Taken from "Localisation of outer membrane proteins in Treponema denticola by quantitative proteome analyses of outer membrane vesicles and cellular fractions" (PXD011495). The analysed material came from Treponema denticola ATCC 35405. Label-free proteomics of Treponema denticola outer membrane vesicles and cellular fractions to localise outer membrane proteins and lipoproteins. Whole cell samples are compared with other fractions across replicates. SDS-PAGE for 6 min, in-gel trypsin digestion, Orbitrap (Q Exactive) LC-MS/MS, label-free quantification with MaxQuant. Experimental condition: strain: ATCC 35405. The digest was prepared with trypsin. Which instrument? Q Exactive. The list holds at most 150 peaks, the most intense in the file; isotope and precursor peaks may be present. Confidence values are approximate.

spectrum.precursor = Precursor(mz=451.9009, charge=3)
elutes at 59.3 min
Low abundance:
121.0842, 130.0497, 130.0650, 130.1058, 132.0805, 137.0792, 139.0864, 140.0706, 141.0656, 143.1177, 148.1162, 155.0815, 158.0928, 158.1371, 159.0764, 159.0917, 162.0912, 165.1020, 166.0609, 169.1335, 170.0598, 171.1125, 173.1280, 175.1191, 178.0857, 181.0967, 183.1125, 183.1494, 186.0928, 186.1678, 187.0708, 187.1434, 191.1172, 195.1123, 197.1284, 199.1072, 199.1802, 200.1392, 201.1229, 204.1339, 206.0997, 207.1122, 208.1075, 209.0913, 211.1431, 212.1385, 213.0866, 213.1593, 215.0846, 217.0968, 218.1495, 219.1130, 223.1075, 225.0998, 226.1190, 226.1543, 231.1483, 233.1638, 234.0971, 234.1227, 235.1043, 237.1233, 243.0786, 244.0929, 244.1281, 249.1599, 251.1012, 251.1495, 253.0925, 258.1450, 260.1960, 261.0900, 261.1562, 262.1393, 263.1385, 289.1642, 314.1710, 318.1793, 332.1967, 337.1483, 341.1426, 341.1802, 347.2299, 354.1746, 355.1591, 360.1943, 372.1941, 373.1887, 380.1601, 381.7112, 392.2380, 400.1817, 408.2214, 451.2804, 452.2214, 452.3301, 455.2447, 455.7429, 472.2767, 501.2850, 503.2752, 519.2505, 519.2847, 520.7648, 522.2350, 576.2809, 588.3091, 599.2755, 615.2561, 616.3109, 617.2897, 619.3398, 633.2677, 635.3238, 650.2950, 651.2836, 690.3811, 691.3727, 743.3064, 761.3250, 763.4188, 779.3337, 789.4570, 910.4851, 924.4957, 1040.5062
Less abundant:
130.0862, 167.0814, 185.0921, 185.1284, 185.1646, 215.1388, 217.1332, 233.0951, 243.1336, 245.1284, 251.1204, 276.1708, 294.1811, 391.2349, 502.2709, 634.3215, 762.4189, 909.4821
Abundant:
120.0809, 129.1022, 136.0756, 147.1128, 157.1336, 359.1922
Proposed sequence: ALEMFKDQPFK, high
Calculated mass: 1352.6799 Da; Precursor mass error: +0.7 ppm; Share of listed intensity explained: 47%; Neutral mass: 1352.681 Da
Matched peaks:
y1: 147.1128
y2: 294.1811
y3: 391.2349
y5: 634.3215
y6: 762.4189
y6^2: 381.7112
y7: 909.4821
y7^2: 455.2447
y8^2: 520.7648
b2: 185.1284
b3: 314.1710
y1-18: 129.1022
y1-17: 130.0862
y2-18: 276.1708
y4-18: 501.2850
y4-17: 502.2709
y5-18: 616.3109
y5-17: 617.2897
y9-18^2: 576.2809
a2: 157.1336
internal-DQP: 341.1426
internal-QPF: 373.1887
internal-MFKD: 522.2350
Imm-F: 120.0809
Imm-F 13C: 121.0842
y1 13C: 148.1162
a2 13C: 158.1371
y3 13C: 392.2380
y7^2 13C: 455.7429
y4-17 13C: 503.2752
y5 13C: 635.3238
y6 13C: 763.4188
y7 13C: 910.4851